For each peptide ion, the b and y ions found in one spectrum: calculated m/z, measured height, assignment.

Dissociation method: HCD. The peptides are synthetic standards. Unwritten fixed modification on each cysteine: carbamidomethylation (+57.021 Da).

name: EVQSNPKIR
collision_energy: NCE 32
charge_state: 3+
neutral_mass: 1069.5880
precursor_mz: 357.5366
mz: [175.119, 257.179, 288.203, 314.200, 357.716, 416.298, 421.746, 513.351, 627.394, 714.426]
intensity: [37.8, 41.0, 32.7, 6.2, 17.0, 23.0, 3.1, 100.0, 12.6, 10.7]
ann: ["y1", "y4^2+", "y2", "y5^2+", "y6^2+", "y3", "y7^2+", "y4", "y5", "y6"]

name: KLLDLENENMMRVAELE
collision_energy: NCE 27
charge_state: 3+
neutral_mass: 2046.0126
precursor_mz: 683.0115
mz: [148.060, 242.186, 261.145, 355.270, 390.187, 461.224, 470.297, 478.258, 535.280, 583.381, 712.424, 716.394, 744.371, 826.467, 829.424, 847.434, 893.945, 955.509, 978.475, 1069.552, 1092.518]
intensity: [100.0, 3.6, 50.0, 4.8, 3.3, 1.7, 6.4, 1.1, 1.6, 4.4, 6.4, 3.3, 1.6, 2.7, 4.3, 6.4, 4.0, 2.6, 1.6, 2.4, 1.3]
ann: ["y1", "b2", "y2", "b3", "y3", "y4", "b4", "b8^2+", "b9^2+", "b5", "b6", "y6", "b12^2+", "b7", "b14^2+", "y7", "b15^2+", "b8", "y8", "b9", "y9"]

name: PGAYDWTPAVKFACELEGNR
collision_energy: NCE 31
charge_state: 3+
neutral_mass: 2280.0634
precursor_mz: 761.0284
mz: [155.081, 175.119, 226.119, 289.162, 346.183, 389.182, 439.195, 475.226, 504.209, 588.310, 612.296, 661.830, 667.332, 690.288, 697.348, 702.851, 717.353, 745.875, 791.336, 796.398, 877.383, 889.438, 946.952, 948.420, 959.426, 1028.483, 1058.494, 1064.002, 1092.513, 1095.489, 1186.589, 1223.584, 1322.652, 1393.689, 1490.742, 1591.790]
intensity: [55.0, 10.1, 75.0, 1.8, 26.2, 23.4, 4.6, 15.3, 60.8, 20.8, 30.7, 8.5, 7.6, 10.8, 5.4, 3.4, 17.3, 100.0, 25.9, 33.4, 38.8, 28.4, 25.9, 51.1, 13.8, 16.6, 14.5, 11.5, 24.4, 59.5, 1.9, 24.2, 4.9, 4.8, 22.6, 2.3]
ann: ["b2", "y1", "b3", "y2", "y3", "b4", "y7^2+", "y4", "b5", "y5", "y10^2+", "y11^2+", "b12^2+", "b6", "y12^2+", "b13^2+", "y6", "y13^2+", "b7", "y14^2+", "y7", "y15^2+", "y16^2+", "y8", "b9", "y17^2+", "b10", "y18^2+", "y19^2+", "y9", "b11", "y10", "y11", "y12", "y13", "y14"]

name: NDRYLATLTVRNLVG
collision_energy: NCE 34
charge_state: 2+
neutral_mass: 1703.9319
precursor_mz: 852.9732
mz: [386.178, 524.775, 652.359, 709.381, 738.438, 765.923, 972.584, 1043.621, 1048.542, 1156.705, 1319.768]
intensity: [31.7, 11.3, 25.4, 13.2, 100.0, 14.8, 14.1, 24.1, 11.9, 20.6, 27.7]
ann: ["b3", "b9^2+", "b11^2+", "b12^2+", "y13^2+", "b13^2+", "y9", "y10", "b9", "y11", "y12"]